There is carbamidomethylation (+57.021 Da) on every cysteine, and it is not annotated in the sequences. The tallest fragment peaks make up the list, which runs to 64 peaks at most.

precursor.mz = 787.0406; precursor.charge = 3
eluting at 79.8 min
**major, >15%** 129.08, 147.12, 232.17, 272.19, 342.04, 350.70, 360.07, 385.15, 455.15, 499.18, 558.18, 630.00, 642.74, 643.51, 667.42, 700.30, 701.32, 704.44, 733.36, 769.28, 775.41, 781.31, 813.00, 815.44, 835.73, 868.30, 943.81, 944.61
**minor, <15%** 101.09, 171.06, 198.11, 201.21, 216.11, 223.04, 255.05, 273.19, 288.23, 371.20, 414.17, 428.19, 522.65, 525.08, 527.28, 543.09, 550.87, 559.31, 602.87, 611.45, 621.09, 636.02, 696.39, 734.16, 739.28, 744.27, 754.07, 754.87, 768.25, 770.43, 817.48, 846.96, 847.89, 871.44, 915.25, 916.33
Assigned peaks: 232.17 y2, 255.05 b3-18, 360.07 b4, 455.15 b5-18, 602.87 b11^2+, 636.02 y12^2+, 643.51 b12-18^2+, 700.30 y7, 701.32 y7 13C, 704.44 y13^2+, 754.07 y14^2+, 781.31 p-18^3+, 815.44 y8, 835.73 y15^2+, 943.81 y17^2+ or y9
Proposed sequence: GSQSIGCYVHDVIQDPAKGDGR (99%)
Modified residues: only the fixed ones; Chemical formula: C98H155N31O35S; Calculated mass: 2358.1023 Da; Precursor mass error: -1.0 ppm; Explained intensity: 37%; Bond coverage: 9 of 21; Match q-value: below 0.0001; Neutral mass: 2358.100 Da

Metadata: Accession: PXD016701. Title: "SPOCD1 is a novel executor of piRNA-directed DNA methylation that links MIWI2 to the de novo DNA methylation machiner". The material is from Mus musculus. enzyme=trypsin. MS instrument: Orbitrap Fusion Lumos | fragmentation: HCD. MS2 resolution: low (0.5 m/z tolerance).